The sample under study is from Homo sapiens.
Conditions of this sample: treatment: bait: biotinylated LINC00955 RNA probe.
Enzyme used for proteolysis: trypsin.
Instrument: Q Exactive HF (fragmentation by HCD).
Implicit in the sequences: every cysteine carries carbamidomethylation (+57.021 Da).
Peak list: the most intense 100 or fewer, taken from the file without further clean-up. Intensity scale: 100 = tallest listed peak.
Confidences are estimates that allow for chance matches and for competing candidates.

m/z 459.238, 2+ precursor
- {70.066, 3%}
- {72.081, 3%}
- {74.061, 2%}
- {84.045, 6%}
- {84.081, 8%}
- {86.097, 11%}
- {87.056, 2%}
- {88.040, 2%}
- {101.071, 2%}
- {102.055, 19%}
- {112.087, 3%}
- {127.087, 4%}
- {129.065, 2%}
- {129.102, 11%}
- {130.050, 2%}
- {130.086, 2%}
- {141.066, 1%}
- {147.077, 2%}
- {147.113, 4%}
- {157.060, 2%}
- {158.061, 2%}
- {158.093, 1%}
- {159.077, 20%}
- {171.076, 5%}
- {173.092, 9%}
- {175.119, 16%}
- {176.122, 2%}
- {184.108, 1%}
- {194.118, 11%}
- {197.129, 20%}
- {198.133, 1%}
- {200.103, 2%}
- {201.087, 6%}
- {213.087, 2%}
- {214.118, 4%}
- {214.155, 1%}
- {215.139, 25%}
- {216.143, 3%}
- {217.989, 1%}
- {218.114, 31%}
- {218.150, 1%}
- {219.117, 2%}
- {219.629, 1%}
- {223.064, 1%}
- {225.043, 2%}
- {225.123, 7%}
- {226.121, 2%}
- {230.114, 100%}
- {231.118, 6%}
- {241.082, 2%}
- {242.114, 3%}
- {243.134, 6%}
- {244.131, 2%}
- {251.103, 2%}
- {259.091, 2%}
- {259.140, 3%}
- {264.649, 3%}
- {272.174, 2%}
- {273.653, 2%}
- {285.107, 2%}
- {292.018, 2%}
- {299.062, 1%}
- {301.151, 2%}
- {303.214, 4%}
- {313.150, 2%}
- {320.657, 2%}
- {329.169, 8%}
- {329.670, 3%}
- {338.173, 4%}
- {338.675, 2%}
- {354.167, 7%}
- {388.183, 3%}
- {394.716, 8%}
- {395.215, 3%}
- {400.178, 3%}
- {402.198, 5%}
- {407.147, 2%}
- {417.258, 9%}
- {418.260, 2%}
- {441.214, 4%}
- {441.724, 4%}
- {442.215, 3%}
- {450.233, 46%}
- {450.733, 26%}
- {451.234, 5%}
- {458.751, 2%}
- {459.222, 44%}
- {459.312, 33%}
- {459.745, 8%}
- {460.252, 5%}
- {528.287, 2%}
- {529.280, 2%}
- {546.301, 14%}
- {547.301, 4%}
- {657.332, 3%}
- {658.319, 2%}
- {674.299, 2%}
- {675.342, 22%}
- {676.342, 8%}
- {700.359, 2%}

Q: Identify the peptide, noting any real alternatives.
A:
1) ELEENKR, 99%

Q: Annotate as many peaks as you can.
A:
* 175.119 = y1
* 303.214 = y2
* 417.258 = y3
* 546.301 = y4
* 273.653 = y4^2+
* 675.342 = y5
* 338.173 = y5^2+
* 394.716 = y6^2+
* 243.134 = b2
* 158.093 = y1-NH3
* 528.287 = y4-H2O
* 264.649 = y4-H2O^2+
* 657.332 = y5-H2O
* 658.319 = y5-NH3
* 329.169 = y5-H2O^2+
* 225.123 = b2-H2O
* 354.167 = b3-H2O
* 102.055 = a1
* 215.139 = a2
* 450.233 = precursor-H2O^2+
* 84.045 = immonium E-H2O
* 84.081 = immonium K-NH3
* 86.097 = immonium L/I
* 87.056 = immonium N
* 112.087 = immonium R-NH3
* 176.122 = y1 13C
* 216.143 = a2 13C
* 329.670 = y5-H2O^2+ 13C
* 338.675 = y5^2+ 13C
* 395.215 = y6^2+ 13C
* 418.260 = y3 13C
* 450.733 = precursor-H2O^2+ 13C
* 451.234 = precursor-H2O^2+ 13C2
* 547.301 = y4 13C
* 676.342 = y5 13C

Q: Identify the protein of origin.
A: Microfibrillar-associated protein 1 (MFAP1, P55081), residues 251 to 257.

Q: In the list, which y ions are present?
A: y1, y2, y3, y4, y5 and y6.

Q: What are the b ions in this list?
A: b2.